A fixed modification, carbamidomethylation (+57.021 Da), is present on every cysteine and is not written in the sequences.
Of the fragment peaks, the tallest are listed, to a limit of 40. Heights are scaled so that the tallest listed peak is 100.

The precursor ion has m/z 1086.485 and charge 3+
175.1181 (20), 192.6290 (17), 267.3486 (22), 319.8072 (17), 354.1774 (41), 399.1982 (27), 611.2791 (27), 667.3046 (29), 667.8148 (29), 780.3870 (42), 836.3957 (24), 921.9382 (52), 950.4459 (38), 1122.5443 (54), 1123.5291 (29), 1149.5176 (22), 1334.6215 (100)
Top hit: LGGGNPDPGAQQGISSEGDADPDGGLDLEEFSR
Posterior probability: 0.90
Modified residues: none | Chemical formula: C134H205N39O56 | Matched intensity: 70% | Bond coverage: 9 of 32 | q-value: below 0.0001 | Measured neutral mass: 3256.433 Da | Residues whose order the peaks leave open: L1-N5, P6-D7, P8-A10, Q11-G13, I14-D21, P22-D23, G24-D27, E29-S32
Annotated peaks: 175.1181 [y1], 354.1774 [int PGAQ], 399.1982 [b5], 611.2791 [b7], 667.3046 [y5], 667.8148 [y12 2+], 780.3870 [y6], 836.3957 [b10], 1122.5443 [y10], 1149.5176 [b13], 1334.6215 [y12]

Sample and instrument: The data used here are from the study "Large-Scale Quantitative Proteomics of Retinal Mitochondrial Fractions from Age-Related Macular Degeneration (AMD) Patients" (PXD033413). This one is from Homo sapiens. Cleavage enzyme: trypsin. MS/MS acquired on Orbitrap Fusion Lumos.